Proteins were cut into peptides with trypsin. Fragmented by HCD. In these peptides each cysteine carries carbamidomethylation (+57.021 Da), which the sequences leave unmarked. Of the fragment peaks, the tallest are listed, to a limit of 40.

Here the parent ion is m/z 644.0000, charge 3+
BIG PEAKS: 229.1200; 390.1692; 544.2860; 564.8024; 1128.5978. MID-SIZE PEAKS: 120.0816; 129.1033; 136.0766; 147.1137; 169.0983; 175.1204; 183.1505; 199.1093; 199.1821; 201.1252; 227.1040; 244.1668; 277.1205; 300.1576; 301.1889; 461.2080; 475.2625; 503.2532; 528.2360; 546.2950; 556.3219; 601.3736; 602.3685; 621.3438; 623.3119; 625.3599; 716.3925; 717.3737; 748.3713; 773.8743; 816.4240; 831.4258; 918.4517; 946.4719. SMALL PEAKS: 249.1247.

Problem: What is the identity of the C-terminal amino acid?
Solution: Lysine [K].

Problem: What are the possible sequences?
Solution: VEAPEYIPISDDPKASAK
Reliability: high
Other possibilities: none close

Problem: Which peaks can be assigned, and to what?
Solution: 129.1033 is y1-H2O, 136.0766 is immonium Y, 147.1137 is y1, 169.0983 is int AP, 199.1093 is int PE-CO, 201.1252 is a2, 227.1040 is int PE, 229.1200 is b2, 300.1576 is b3, 301.1889 is y6²⁺, 390.1692 is int PEY, 461.2080 is int APEY, 503.2532 is int PEYI, 528.2360 is int PISDD, 544.2860 is y15³⁺, 564.8024 is y11²⁺, 601.3736 is y6, 621.3438 is y12²⁺, 716.3925 is y7, 831.4258 is y8, 918.4517 is y9, 1128.5978 is y11